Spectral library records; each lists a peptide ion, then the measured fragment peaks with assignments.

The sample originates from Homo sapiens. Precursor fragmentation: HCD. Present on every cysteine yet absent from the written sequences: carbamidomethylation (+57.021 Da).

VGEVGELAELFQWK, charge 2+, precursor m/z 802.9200
120.081 13 Imm-F
129.103 53 a2
130.086 12 y1-NH3
133.086 14
136.076 12
147.113 41 y1
157.097 33 b2
175.119 31
187.071 15 GE internal
229.118 16 EV internal
234.145 51
286.139 94 b3
288.203 11
317.194 15
333.191 40 y2
347.229 41
357.214 11 a4
385.206 12 b4
430.278 26
461.251 13 y3
501.313 100
517.333 11
600.387 55
601.382 16
608.322 32 y4
609.315 12
661.406 11
713.469 45
721.395 13 y5
727.472 37
755.400 11 b8
840.558 28
850.443 32 y6
921.482 63 y7
1034.563 29 y8
1035.563 33 y8 M+1
1164.616 11
1220.632 53 y10
1221.631 72 y10 M+1
1372.693 14
Assignment confidence: confident, 99%

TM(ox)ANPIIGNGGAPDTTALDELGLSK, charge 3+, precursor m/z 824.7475
120.081 38
129.102 95 y1-H2O
130.086 35 y1-NH3
136.076 39
147.113 45 y1
157.097 29
175.119 41
183.149 44
185.092 25 b2-CH4SO
199.108 29
213.087 86 PD internal
214.054 22
215.139 22
227.103 30
229.093 25 GNG internal
233.165 25
234.145 51 y2
237.099 30
249.090 53 b2
269.088 23
296.125 22 PDT-H2O internal
308.660 21
314.134 68 PDT internal
318.148 25
320.128 24 b3
379.162 22
404.250 39 y4
434.170 70 b4
517.335 38 y5
644.308 74 b6
646.378 29 y6
757.390 38 b7
761.401 47 y7
874.488 72 y8
945.526 56 y9
1046.578 31 y10
1147.628 34 y11
1217.578 24
1262.648 36 y12
1359.698 100 y13
Assignment confidence: confident, 99%

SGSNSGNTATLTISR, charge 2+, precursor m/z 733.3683
102.055 17
110.072 24
129.103 70
130.087 17
145.061 28 b2
147.113 25
171.077 20
175.119 38 y1
185.092 12
202.083 30 SN internal
214.082 15 b3-H2O
226.155 25
232.093 13 b3
249.053 17
258.109 14
262.151 41 y2
267.062 11
298.104 15
316.113 17
328.125 16 b4-H2O
357.250 25
375.235 23 y3
476.283 58 y4
511.289 16
539.283 17
582.398 18
589.368 33 y5
640.320 17
690.416 65 y6
723.387 17
741.354 100
761.453 71 y7
862.501 56 y8
911.470 16
959.523 14 y9-NH3
976.544 35 y9
1006.548 30
1016.534 12 y10-NH3
1033.568 73 y10
1120.600 45 y11
Assignment confidence: confident, 99%